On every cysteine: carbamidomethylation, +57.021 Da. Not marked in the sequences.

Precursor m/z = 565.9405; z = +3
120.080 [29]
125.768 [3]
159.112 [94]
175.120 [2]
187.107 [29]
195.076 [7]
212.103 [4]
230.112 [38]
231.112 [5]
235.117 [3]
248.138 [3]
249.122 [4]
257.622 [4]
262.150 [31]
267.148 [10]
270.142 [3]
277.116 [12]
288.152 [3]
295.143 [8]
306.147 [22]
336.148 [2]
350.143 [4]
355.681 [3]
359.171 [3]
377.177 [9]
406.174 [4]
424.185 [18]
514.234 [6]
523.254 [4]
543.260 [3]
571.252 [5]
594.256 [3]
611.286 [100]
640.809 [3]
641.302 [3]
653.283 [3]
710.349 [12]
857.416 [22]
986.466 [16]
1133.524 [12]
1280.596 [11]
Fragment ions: 175.120 = y1, 262.150 = y2, 377.177 = y3, 514.234 = y4, 257.622 = y4^2, 611.286 = y5, 306.147 = y5^2, 355.681 = y6^2, 857.416 = y7, 1133.524 = y9, 1280.596 = y10, 640.809 = y10^2, 187.107 = b2, 288.152 = b3, 710.349 = b6, 986.466 = b8, 359.171 = y3-H2O, 594.256 = y5-NH3, 270.142 = b3-H2O, 159.112 = a2, 212.103 = int. TQ-H2O, 230.112 = int. TQ, 235.117 = int. PH, 249.122 = int. FE-CO, 267.148 = int. FF-CO, 277.116 = int. FE, 295.143 = int. FF, 350.143 = int. PHD, 406.174 = int. FFE-H2O, 424.185 = int. FFE, 523.254 = int. FEFV, 571.252 = int. FFEF, 120.080 = imm F
Rank 1: SVTQFFEFVPHDSR (99%)
Mods: none; Calculated monoisotopic mass: 1694.8053 Da; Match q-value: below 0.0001; Organism: Caenorhabditis elegans; Observed mass: 1694.800 Da

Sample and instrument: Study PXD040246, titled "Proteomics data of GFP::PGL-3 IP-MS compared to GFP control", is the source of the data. Derived from Caenorhabditis elegans. Experimental condition: material: embryos; treatment: heat stress (26 °C); extract: GFP-Trap immunoprecipitation. Protein digestion was performed with trypsin. Measured on Orbitrap Exploris 480 (HCD).